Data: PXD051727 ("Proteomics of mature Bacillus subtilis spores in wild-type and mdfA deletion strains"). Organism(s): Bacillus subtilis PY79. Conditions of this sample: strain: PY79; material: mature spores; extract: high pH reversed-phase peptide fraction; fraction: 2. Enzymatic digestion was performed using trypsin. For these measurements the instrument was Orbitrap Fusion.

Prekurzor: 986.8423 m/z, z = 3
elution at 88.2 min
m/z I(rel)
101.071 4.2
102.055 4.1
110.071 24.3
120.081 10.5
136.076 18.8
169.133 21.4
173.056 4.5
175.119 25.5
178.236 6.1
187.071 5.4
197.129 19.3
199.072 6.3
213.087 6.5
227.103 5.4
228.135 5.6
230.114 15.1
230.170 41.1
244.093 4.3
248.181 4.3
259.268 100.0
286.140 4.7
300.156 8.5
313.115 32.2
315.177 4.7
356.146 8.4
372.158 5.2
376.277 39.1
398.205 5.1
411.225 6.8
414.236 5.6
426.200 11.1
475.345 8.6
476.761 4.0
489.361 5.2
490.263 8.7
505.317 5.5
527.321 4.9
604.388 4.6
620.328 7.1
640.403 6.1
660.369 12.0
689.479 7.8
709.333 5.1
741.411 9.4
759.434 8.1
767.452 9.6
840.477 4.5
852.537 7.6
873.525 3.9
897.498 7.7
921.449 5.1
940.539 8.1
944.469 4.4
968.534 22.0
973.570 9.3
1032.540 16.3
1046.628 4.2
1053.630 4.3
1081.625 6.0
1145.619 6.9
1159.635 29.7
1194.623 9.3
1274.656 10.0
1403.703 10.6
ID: M(ox)K(tmt)DANVGAIPVVDEDGETLVGIVTDR
How sure: 90%
PTMs: oxidation on M1 and a TMT 6/10/11-plex tag on K2
Calculated monoisotopic mass: 2957.5219 Da
Bonds covered: 11 of 25
From protein: Uncharacterized protein YlbB (ylbB, O34682)
Residues: 28-53
Residues whose order the peaks leave open: M1-D3, A4-A8, P10-D13, G16-E17, T18-L19, G21-I22, V23-D25
Peak assignments: y1 = 175.119, y4 = 490.263, y6 = 660.369, y7 = 759.434, y9 = 973.570, y11 = 1159.635, y12 = 1274.656, y13 = 1403.703, b3 = 620.328, b8 = 1032.540, b9 = 1145.619, b5-CH4SO = 741.411, b6-CH4SO = 840.477, b7-CH4SO = 897.498, b7-NH3 = 944.469, b8-CH4SO = 968.534, b9-CH4SO = 1081.625, int. VGA = 228.135, int. PVVD = 411.225, immonium E = 102.055, intact tag = 230.170